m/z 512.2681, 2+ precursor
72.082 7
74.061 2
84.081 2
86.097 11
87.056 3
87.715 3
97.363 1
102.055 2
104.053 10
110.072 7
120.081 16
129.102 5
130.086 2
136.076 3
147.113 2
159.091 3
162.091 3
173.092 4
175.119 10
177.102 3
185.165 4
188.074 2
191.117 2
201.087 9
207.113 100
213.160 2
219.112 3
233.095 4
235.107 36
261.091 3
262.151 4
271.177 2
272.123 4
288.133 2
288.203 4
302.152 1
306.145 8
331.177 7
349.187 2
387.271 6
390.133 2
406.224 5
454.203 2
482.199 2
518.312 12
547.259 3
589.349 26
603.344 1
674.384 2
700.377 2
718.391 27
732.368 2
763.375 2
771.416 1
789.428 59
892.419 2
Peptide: SFAEAMVLR
Conf.: confident, 99%
Not ruled out: none
Modifications: none; Calculated monoisotopic mass: 1022.5219 Da; Mass error: -0.2 ppm; Matched intensity: 82%; Cleavages seen: 7 of 8; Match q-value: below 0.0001; Protein: Putative transcriptional regulator, Crp/Fnr family (Pden_2478, A1B4X1); Location: 106-114; Taxon: Paracoccus denitrificans; Stretches of unproven order: S1-F2
Peak identities: 175.119 y1, 288.203 y2, 387.271 y3, 518.312 y4, 589.349 y5, 718.391 y6, 789.428 y7, 235.107 b2, 306.145 b3, 271.177 y2-NH3, 700.377 y6-H2O, 771.416 y7-H2O, 288.133 b3-H2O, 207.113 a2, 173.092 int. AE-CO, 185.165 int. VL-CO, 191.117 int. FA-CO, 201.087 int. AE, 213.160 int. VL, 219.112 int. FA, 272.123 int. AEA, 302.152 int. AMV, 72.082 imm(V), 86.097 imm(L/I), 102.055 imm(E), 104.053 imm(M), 120.081 imm(F)

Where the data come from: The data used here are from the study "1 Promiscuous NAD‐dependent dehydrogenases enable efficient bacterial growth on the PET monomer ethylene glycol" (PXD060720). Sampled organism(s): Paracoccus denitrificans SD1. Conditions of this sample: material: cells. The protease used was trypsin. Spectra were recorded on Orbitrap Exploris 480 using HCD fragmentation.